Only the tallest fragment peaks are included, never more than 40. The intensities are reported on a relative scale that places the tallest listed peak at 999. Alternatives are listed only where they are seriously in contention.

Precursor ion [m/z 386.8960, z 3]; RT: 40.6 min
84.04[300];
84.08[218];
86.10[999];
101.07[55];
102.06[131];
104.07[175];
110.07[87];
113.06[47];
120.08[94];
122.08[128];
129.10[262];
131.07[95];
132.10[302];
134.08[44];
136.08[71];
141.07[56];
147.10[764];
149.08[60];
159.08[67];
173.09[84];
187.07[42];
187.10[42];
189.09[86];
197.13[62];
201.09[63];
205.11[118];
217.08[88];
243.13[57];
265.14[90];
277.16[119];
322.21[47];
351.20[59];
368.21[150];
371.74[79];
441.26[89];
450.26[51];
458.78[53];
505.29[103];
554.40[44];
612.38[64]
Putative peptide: SEKKVVVEQL
Confidence in the match: good
Backbone bonds with an ion: 4 of 9 | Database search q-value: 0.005 | Protein match: Mannose-6-phosphate isomerase (MPI, P34949) | Protein positions: 204-213 | Protein's organism: Homo sapiens | Stretches of unproven order: S1-E2, K4-E8
Peaks accounted for: 132.10 (y1), 217.08 (b2), 173.09 (b3^2), 450.26 (b8^2), 243.13 (y2-NH3), 441.26 (b8-H2O^2), 505.29 (b9-H2O^2), 189.09 (a2), 84.04 (E-H2O immonium), 84.08 (K-NH3 immonium), 86.10 (L/I immonium), 101.07 (Q immonium), 102.06 (E immonium)

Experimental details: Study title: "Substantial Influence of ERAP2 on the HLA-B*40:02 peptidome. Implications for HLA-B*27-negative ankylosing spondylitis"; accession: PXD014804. The sample derives from Homo sapiens. Sample conditions: strain: HMy2.C1R transfected with HLA-B*40:02; material: B lymphoblastoid cells; extract: HLA class I-bound peptides (W6/32 immunoaffinity, acid elution). The experiment did not involve protease digestion of the sample. Setup: Q Exactive, HCD.